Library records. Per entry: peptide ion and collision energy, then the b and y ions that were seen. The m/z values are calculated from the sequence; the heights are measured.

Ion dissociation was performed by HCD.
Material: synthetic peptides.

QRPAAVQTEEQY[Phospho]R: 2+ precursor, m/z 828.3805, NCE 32
175.12	32	y1
285.17	54	b2
418.15	12	y2
524.29	8	b5
546.21	29	y3
623.36	12	b6
675.25	19	y4
686.30	21	y11++
751.42	11	b7
764.35	10	y12++
804.29	9	y5
852.47	4	b8
905.34	25	y6
981.51	19	b9
1033.40	9	y7
1110.55	15	b10
1132.47	20	y8
1203.50	11	y9
1238.61	5	b11
1371.59	100	y11
1481.64	4	b12

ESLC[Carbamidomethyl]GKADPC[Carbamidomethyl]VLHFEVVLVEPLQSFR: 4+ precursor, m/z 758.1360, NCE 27
175.12	3	y1
322.19	2	y2
325.68	1	y5++
374.21	44	y6++
409.22	9	y3
438.73	3	y7++
488.27	1	y8++
490.20	1	b4
537.28	17	y4
581.93	1	b15+++
614.96	3	b16+++
647.98	2	b17+++
650.36	8	y5
734.34	3	b13++
746.35	1	b7
747.41	100	y6
807.87	2	b14++
861.38	7	b8
872.40	9	b15++
876.46	24	y7
921.93	30	b16++
971.46	52	b17++
975.53	13	y8
1028.01	37	b18++
1077.54	7	b19++
1088.61	3	y9
1142.06	9	b20++
1330.61	1	b12

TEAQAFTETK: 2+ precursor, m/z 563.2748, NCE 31
147.11	5	y1
231.10	99	b2
248.16	19	y2
302.13	18	b3
377.20	8	y3
412.71	2	y7++
430.19	4	b4
448.23	2	y8++
478.25	24	y4
501.23	4	b5
625.32	31	y5
648.30	3	b6
696.36	60	y6
749.35	2	b7
824.41	26	y7
895.45	100	y8
1024.49	5	y9